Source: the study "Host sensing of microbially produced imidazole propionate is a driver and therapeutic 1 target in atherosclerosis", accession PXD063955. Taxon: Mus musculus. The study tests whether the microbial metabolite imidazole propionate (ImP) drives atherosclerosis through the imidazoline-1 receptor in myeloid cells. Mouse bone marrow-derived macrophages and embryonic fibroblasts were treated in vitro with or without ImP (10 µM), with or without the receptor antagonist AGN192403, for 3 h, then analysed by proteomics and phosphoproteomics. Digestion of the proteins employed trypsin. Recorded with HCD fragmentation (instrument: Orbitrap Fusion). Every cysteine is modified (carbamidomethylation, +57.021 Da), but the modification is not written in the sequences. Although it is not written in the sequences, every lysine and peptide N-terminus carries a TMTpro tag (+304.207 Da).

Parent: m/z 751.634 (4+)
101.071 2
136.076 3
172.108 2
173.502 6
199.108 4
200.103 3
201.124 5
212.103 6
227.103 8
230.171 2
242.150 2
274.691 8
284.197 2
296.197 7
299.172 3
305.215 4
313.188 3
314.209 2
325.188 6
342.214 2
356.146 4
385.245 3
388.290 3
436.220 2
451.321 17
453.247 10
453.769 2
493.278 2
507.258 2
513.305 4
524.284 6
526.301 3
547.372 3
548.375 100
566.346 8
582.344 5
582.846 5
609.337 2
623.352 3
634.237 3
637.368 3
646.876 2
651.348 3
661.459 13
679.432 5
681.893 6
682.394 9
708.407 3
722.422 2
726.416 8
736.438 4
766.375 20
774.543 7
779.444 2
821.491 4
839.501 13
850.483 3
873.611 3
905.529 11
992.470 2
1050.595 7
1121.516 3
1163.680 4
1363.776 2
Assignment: GMSADPEEYDLADLSSLPEIDK 90%
Modified residues: only the fixed ones | Calculated mass: 3002.4927 Da | Explained intensity: 20% | Cleavages seen: 9 of 21 | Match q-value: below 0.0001 | Source protein: NADPH--cytochrome P450 reductase (Por, P37040) | Species: Mus musculus | Neutral mass: 3002.507 Da
What each peak is: y1 at 451.321, y2 at 566.346, y3 at 679.432, y5 at 905.529, b2 at 493.278, b4 at 651.348, b5 at 766.375, b7 at 992.470, b8 at 1121.516, a4 at 623.352, Y immonium at 136.076, cleaved tag at 305.215